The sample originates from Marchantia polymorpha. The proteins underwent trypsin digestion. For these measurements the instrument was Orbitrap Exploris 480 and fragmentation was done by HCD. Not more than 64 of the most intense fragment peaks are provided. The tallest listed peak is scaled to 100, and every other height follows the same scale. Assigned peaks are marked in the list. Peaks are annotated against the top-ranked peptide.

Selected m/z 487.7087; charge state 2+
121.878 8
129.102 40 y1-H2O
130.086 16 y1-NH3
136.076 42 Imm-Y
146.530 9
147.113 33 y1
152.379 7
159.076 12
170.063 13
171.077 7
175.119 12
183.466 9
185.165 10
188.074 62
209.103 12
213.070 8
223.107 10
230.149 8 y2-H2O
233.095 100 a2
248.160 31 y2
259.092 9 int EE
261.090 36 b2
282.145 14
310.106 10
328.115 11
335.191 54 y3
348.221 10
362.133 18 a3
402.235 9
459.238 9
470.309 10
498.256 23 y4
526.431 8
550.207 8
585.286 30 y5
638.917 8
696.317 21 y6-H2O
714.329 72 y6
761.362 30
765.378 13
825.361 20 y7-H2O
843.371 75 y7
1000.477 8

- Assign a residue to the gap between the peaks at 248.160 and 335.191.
  Spacing 87.031 -> serine (S), residue mass 87.032.

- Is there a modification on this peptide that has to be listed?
  No, there is none to report.

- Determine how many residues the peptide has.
  The peptide is 8 residues long.

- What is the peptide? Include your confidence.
  1. MEESYSTK (prob. 99%)

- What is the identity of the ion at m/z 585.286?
  The ion at m/z 585.286 is y5, corresponding to the last 5 residues (SYSTK), charge 1+.